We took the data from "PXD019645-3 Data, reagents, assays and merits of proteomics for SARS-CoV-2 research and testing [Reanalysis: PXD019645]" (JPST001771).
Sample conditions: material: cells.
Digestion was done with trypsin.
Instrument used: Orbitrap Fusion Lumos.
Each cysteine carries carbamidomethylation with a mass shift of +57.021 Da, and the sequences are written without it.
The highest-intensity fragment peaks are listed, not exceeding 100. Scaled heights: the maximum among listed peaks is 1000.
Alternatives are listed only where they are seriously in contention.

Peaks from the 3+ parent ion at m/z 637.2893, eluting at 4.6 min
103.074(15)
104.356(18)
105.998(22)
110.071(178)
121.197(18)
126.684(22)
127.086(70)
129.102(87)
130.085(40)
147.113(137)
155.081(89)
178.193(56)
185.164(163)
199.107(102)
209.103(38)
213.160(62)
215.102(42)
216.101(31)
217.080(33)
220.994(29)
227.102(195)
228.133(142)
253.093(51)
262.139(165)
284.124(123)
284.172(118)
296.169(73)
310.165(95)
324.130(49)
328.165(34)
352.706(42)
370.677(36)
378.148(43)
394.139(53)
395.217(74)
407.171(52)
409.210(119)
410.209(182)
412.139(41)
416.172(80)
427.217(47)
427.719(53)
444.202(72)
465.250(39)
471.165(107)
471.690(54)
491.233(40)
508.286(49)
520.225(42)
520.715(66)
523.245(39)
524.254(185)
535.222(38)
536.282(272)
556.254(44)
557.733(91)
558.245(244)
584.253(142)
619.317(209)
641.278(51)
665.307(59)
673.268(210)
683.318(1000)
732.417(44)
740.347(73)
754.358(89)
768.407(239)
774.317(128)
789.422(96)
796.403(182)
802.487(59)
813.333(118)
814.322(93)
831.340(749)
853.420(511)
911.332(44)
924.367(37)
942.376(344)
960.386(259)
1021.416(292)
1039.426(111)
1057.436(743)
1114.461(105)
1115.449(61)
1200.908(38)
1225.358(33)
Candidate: VLDHAM(+15.99)IGPEGTDNCHK
Confidence: very high, 99%
Modifications: oxidation on M6
Molecular formula: C78H124N24O28S2
Mass error: +0.1 ppm
Share of listed intensity explained: 74%
Bond coverage: 14 of 16
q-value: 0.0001
Observed mass: 1908.846 Da
Ions assigned: 147.113 y1, 284.172 y2, 444.202 y3, 558.245 y4, 673.268 y5, 774.317 y6, 831.340 y7, 416.172 y7++, 960.386 y8, 1057.436 y9, 1114.461 y10, 557.733 y10++, 213.160 b2, 465.250 b4, 536.282 b5, 683.318 b6, 796.403 b7, 853.420 b8, 427.217 b8++, 129.102 y1-H2O, 130.085 y1-NH3, 813.333 y7-H2O, 814.322 y7-NH3, 407.171 y7-H2O++, 942.376 y8-H2O, 471.690 y8-H2O++, 1039.426 y9-H2O, 520.715 y9-NH3++, 619.317 b6-CH4SO, 665.307 b6-H2O, 789.422 b8-CH4SO, 185.164 a2, 508.286 a5, 768.407 a7, 127.086 internal GP-CO, 155.081 internal GP, 199.107 internal PE-CO, 209.103 internal HA, 217.080 internal TD, 227.102 internal PE, 253.093 internal DH, 284.124 internal GPE, 324.130 internal DHA, 412.139 internal NCH, 471.165 internal DHAM(+15.99), 110.071 immonium H